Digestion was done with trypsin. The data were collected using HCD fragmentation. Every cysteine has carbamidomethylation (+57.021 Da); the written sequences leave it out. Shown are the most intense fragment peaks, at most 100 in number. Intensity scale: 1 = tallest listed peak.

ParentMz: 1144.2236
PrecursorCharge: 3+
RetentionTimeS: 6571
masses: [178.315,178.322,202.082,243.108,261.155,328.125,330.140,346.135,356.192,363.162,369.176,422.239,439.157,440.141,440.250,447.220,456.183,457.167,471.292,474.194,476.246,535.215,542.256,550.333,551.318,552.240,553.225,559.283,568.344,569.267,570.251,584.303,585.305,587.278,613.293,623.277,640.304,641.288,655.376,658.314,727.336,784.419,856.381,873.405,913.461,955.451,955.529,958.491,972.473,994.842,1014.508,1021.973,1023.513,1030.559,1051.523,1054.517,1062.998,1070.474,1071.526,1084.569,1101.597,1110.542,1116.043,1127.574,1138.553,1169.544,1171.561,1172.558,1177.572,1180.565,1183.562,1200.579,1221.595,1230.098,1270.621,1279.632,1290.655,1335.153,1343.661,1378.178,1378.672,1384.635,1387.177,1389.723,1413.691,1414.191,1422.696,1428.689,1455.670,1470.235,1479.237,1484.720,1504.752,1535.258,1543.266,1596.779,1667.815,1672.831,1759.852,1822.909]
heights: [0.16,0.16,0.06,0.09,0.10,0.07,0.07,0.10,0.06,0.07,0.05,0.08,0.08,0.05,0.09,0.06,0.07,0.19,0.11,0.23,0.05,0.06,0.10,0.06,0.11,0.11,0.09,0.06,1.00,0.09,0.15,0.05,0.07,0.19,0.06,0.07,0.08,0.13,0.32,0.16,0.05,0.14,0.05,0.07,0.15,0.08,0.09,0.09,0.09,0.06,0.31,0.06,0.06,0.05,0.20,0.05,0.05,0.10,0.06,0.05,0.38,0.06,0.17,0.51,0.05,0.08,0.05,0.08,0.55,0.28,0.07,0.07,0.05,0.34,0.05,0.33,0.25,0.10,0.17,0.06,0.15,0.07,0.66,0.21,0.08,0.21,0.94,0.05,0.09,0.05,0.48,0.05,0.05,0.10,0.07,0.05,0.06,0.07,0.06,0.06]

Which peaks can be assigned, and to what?
261.16: y2
471.29: y4
568.34: y5
655.38: y6
784.42: y7
913.46: y8
1014.51: y9
1177.57: y10
1290.66: y11
1389.72: y12
1504.75: y13
1672.83: y15
958.49: y17(2+)
1051.52: y19(2+)
1116.04: y20(2+)
1180.57: y21(2+)
1230.10: y22(2+)
1279.63: y23(2+)
1343.66: y24(2+)
1387.18: y25(2+)
1422.70: y26(2+)
1479.24: y27(2+)
1543.27: y28(2+)
346.14: b4
474.19: b5
587.28: b6
658.31: b7
873.41: b9
972.47: b10
1200.58: b12
551.32: y5-NH3
1171.56: y21-H2O(2+)
1221.60: y22-NH3(2+)
1270.62: y23-H2O(2+)
1335.15: y24-NH3(2+)
1378.18: y25-H2O(2+)
1378.67: y25-NH3(2+)
1413.69: y26-H2O(2+)
1414.19: y26-NH3(2+)
1470.24: y27-H2O(2+)
328.13: b4-H2O
456.18: b5-H2O
457.17: b5-NH3
569.27: b6-H2O
570.25: b6-NH3
640.30: b7-H2O
641.29: b7-NH3
727.34: b8-H2O
856.38: b9-NH3
955.45: b10-NH3
1054.52: b11-NH3
1183.56: b12-NH3
559.28: a6
1138.55: precursor-NH3(3+)
202.08: internal SN
243.11: internal NQ
330.14: internal SNQ
356.19: internal NQL
422.24: internal PPLN

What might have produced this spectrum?
GSSNQLASQVVEEGERSPADVIYTEESPPLNK
How sure: 0.99
Other possibilities: none

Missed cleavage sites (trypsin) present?
Uncut after R16; total 1.